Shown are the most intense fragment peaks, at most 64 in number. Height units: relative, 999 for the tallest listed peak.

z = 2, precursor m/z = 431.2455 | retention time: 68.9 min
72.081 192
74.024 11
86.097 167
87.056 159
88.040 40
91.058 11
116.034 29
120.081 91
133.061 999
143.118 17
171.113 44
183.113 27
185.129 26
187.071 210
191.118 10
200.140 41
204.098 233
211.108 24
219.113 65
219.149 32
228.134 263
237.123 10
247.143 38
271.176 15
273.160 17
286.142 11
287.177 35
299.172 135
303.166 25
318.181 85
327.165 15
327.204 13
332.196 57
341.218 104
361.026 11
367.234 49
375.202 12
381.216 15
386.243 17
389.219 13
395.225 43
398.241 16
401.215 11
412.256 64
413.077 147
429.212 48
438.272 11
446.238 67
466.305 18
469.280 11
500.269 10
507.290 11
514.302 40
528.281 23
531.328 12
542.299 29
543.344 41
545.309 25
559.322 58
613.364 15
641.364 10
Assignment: LNLAFVAN
Chance of being right: 0.99
Monoisotopic mass: 860.4756 Da
Share of listed intensity explained: 82%
Cleavages seen: 6 of 7
Species: Sordaria macrospora
Neutral mass: 860.476 Da
Stretches of unproven order: L1-N2
Peak identities: 133.06 [y1]; 204.10 [y2]; 303.17 [y3]; 228.13 [b2]; 341.22 [b3]; 412.26 [b4]; 559.32 [b5]; 116.03 [y1-NH3]; 187.07 [y2-NH3]; 286.14 [y3-NH3]; 211.11 [b2-NH3]; 395.23 [b4-NH3]; 542.30 [b5-NH3]; 641.36 [b6-NH3]; 200.14 [a2]; 531.33 [a5]; 143.12 [internal VA-CO]; 171.11 [internal VA]; 185.13 [internal LA]; 191.12 [internal AF-CO]; 219.11 [internal AF]; 219.15 [internal FV-CO]; 247.14 [internal FV]; 299.17 [internal NLA]; 318.18 [internal AFV]; 332.20 [internal LAF]; 389.22 [internal AFVA]; 446.24 [internal NLAF]; 72.08 [immonium V]; 86.10 [immonium L/I]; 87.06 [immonium N]; 120.08 [immonium F]

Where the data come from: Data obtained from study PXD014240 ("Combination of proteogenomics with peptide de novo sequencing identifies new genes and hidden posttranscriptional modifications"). Species sampled: Sordaria macrospora. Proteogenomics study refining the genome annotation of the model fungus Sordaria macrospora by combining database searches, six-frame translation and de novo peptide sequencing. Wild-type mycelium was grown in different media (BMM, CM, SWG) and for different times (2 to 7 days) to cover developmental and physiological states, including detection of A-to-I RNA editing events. Sample details: strain: R19027 (wild type); genotype: wild type; genome: PRJNA391581; material: mycelium; time: 7 days; medium: BMM liquid medium; method: trypsin digestion, pH 8. Digested with trypsin.